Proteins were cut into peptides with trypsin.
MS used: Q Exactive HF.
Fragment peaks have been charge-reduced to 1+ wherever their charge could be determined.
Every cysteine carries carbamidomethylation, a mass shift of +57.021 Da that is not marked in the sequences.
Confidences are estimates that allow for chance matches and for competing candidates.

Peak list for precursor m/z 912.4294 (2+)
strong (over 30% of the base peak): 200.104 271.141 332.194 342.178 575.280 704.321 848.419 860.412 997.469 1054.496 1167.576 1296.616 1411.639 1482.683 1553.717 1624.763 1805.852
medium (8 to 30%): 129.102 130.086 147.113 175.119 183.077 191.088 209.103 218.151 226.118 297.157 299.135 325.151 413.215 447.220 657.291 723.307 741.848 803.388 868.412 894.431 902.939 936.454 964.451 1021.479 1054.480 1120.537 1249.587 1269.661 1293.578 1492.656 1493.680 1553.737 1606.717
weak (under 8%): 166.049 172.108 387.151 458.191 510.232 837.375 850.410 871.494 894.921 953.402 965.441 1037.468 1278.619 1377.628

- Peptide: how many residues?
  A total of 19 residues.

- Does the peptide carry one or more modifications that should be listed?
  No, none.

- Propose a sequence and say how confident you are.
  AQAAADELGHGVEGADNAK (secure, 99%)

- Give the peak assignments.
  y1 (147.11), y2 (218.15), y3 (332.19), y4 (447.22), y6 (575.28), y7 (704.32), y8 (803.39), y9 (860.41), y10 (997.47), y11 (1054.50), y12 (1167.58), y13 (1296.62), y14 (1411.64), y15 (1482.68), y15²⁺ (741.85), y16 (1553.72), y17 (1624.76), b2 (200.10), b3 (271.14), b4 (342.18), b5 (413.22), b7 (657.29), b10 (964.45), b11 (1021.48), b12 (1120.54), b13 (1249.59), b15 (1377.63), b16 (1492.66), b17 (1606.72), y1-H2O (129.10), y1-NH3 (130.09), y11-NH3 (1037.47), y13-H2O (1278.62), y18-NH3²⁺ (868.41), b2-NH3 (183.08), b4-NH3 (325.15), b6-H2O (510.23), a2 (172.11), a10 (936.45), internal-AADE (387.15)

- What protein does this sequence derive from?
  Prephenate dehydrogenase (SRIMR7_29640, A0ABY3Z7M9), residues 75 to 93.

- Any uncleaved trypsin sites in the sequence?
  None were missed.

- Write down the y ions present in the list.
  y1, y2, y3, y4, y6, y7, y8, y9, y10, y11, y12, y13, y14, y15, y16 and y17.

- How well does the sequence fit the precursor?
  The theoretical value, m/z 912.4296, yields a relative error of -0.2 ppm.